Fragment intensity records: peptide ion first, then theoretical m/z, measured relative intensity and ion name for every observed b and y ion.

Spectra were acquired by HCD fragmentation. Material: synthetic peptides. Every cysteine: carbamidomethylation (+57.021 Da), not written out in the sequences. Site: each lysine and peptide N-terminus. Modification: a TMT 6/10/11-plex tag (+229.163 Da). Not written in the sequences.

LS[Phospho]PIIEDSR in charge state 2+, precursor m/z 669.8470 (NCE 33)
	175.119, int 7 <y1>
	262.151, int 100 <y2>
	343.254, int 9 <b1>
	377.178, int 6 <y3>
	506.221, int 3 <y4>
	510.253, int 13 <b2>
	619.305, int 3 <y5>
	720.389, int 4 <b4>
	829.441, int 39 <y7>
	833.474, int 4 <b5>
	962.516, int 2 <b6>
	1077.543, int 12 <b7>

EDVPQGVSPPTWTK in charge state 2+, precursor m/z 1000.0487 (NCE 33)
	359.213, int 10 <b1>
	376.276, int 16 <y1>
	474.240, int 100 <b2>
	477.323, int 15 <y2>
	573.308, int 52 <b3>
	663.403, int 6 <y3>
	670.361, int 3 <b4>
	713.898, int 2 <y11²⁺>
	764.450, int 2 <y4>
	798.419, int 4 <b5>
	855.441, int 5 <b6>
	861.503, int 5 <y5>
	954.509, int 8 <b7>
	958.556, int 26 <y6>
	1041.541, int 7 <b8>
	1045.588, int 10 <y7>
	1144.656, int 1 <y8>
	1201.678, int 3 <y9>
	1426.789, int 6 <y11>

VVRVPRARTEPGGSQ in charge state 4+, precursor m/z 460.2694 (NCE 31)
	147.076, int 45 <y1>
	234.108, int 11 <y2>
	292.708, int 5 <b3²⁺>
	312.882, int 2 <b6³⁺>
	388.594, int 2 <b8³⁺>
	445.204, int 7 <y5>
	465.291, int 25 <b10³⁺>
	516.649, int 24 <b12³⁺>
	535.656, int 100 <b13³⁺>
	564.667, int 73 <b14³⁺>

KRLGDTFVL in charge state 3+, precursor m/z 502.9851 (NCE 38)
	132.102, int 30 <y1>
	231.170, int 12 <y2>
	372.268, int 2 <b2²⁺>
	457.321, int 2 <b4²⁺>
	514.834, int 98 <b5²⁺>
	565.358, int 82 <b6²⁺>
	638.893, int 100 <b7²⁺>
	688.427, int 13 <b8²⁺>
	1129.709, int 1 <b6>

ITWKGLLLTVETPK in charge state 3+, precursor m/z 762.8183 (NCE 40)
	237.168, int 4 <y2²⁺>
	343.254, int 24 <b1>
	376.276, int 26 <y1>
	444.302, int 13 <b2>
	473.328, int 100 <y2>
	494.323, int 11 <b4²⁺>
	522.834, int 27 <b5²⁺>
	574.376, int 25 <y3>
	579.376, int 62 <b6²⁺>
	630.381, int 6 <b3>
	635.918, int 55 <b7²⁺>
	692.460, int 30 <b8²⁺>
	703.419, int 22 <y4>
	742.984, int 26 <b9²⁺>
	792.518, int 5 <b10²⁺>
	802.487, int 15 <y5>
	829.037, int 3 <y11²⁺>
	857.039, int 10 <b11²⁺>
	903.535, int 18 <y6>
	907.563, int 3 <b12²⁺>
	922.076, int 2 <y12²⁺>
	972.600, int 11 <y13²⁺>
	987.639, int 4 <b4>
	1016.619, int 11 <y7>
	1044.661, int 7 <b5>
	1157.745, int 8 <b6>
	1242.787, int 3 <y9>
	1270.829, int 7 <b7>
	1299.808, int 4 <y10>
	1383.913, int 3 <b8>
	1484.960, int 3 <b9>
	1713.072, int 2 <b11>

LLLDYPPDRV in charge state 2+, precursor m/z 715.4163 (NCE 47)
	274.187, int 57 <y2>
	343.254, int 73 <b1>
	389.214, int 2 <y3>
	456.338, int 49 <b2>
	486.267, int 8 <y4>
	569.422, int 17 <b3>
	583.320, int 21 <y5>
	684.449, int 100 <b4>
	746.383, int 43 <y6>
	847.513, int 7 <b5>
	861.410, int 2 <y7>
	1087.578, int 1 <y9>

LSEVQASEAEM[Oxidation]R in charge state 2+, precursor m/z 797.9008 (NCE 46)
	175.119, int 52 <y1>
	322.154, int 3 <y2>
	343.254, int 38 <b1>
	430.286, int 31 <b2>
	469.206, int 2 <y8²⁺>
	559.329, int 100 <b3>
	658.397, int 50 <b4>
	786.456, int 37 <b5>
	857.493, int 14 <b6>
	944.525, int 8 <b7>
	1073.568, int 6 <b8>
	1144.605, int 3 <b9>

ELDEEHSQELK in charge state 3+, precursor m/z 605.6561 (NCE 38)
	359.213, int 15 <b1>
	376.276, int 51 <y1>
	472.297, int 7 <b2>
	485.780, int 10 <y6²⁺>
	489.360, int 50 <y2>
	491.738, int 34 <b6²⁺>
	535.254, int 24 <b7²⁺>
	550.301, int 2 <y7²⁺>
	587.324, int 61 <b3>
	599.283, int 9 <b8²⁺>
	618.402, int 39 <y3>
	663.804, int 11 <b9²⁺>
	716.366, int 40 <b4>
	746.461, int 29 <y4>
	833.493, int 52 <y5>
	845.409, int 100 <b5>
	970.552, int 3 <y6>
	982.468, int 3 <b6>

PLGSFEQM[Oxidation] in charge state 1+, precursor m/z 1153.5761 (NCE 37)
	166.053, int 3 <y1>
	327.223, int 9 <b1>
	440.307, int 78 <b2>
	497.328, int 67 <b3>
	584.361, int 88 <b4>
	731.429, int 51 <b5>
	860.472, int 100 <b6>
	988.530, int 30 <b7>

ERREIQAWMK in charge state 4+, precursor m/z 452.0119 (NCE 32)
	254.162, int 3 <y2²⁺>
	258.161, int 7 <b2²⁺>
	267.491, int 6 <b4³⁺>
	305.185, int 3 <b5³⁺>
	336.211, int 6 <b3²⁺>
	347.872, int 28 <b6³⁺>
	359.213, int 4 <b1>
	371.551, int 18 <b7³⁺>
	376.276, int 83 <y1>
	400.732, int 3 <b4²⁺>
	430.911, int 3 <y8³⁺>
	433.577, int 31 <b8³⁺>
	457.274, int 6 <b5²⁺>
	477.257, int 4 <b9³⁺>
	507.316, int 100 <y2>
	521.304, int 43 <b6²⁺>
	556.822, int 47 <b7²⁺>
	649.862, int 22 <b8²⁺>
	693.396, int 11 <y3>
	715.382, int 4 <b9²⁺>
	764.433, int 6 <y4>

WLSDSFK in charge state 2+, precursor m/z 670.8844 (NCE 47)
	376.276, int 55 <y1>
	416.250, int 100 <b1>
	523.344, int 16 <y2>
	529.334, int 23 <b2>
	610.376, int 34 <y3>
	616.366, int 7 <b3>
	725.403, int 5 <y4>
	731.393, int 30 <b4>
	812.435, int 10 <y5>
	818.425, int 6 <b5>
	925.519, int 6 <y6>